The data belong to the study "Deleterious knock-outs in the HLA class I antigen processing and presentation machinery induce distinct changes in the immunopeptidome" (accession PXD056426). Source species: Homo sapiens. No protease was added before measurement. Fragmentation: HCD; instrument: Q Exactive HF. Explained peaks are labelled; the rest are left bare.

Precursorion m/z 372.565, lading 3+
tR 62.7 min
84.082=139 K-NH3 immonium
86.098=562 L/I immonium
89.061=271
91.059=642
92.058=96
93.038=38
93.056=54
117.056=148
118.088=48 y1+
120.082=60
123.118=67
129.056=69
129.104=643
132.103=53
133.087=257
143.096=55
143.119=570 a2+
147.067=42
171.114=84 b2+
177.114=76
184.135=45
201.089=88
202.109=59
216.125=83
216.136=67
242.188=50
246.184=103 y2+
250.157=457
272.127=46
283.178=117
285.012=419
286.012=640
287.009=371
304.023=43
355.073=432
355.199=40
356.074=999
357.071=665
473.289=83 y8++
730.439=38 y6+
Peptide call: GLSKEELLKV, good, 90%
Formula: C50H90N12O16; Theoretical neutral mass: 1114.6598 Da; Matched intensity: 18%; Cleavages seen: 4 of 9; From protein: Amino acid transporter heavy chain SLC3A2 (SLC3A2, P08195); Protein positions: 163-172; Protein's organism: Homo sapiens; Stretches of unproven order: G1-L2, S3-K4, E5-L8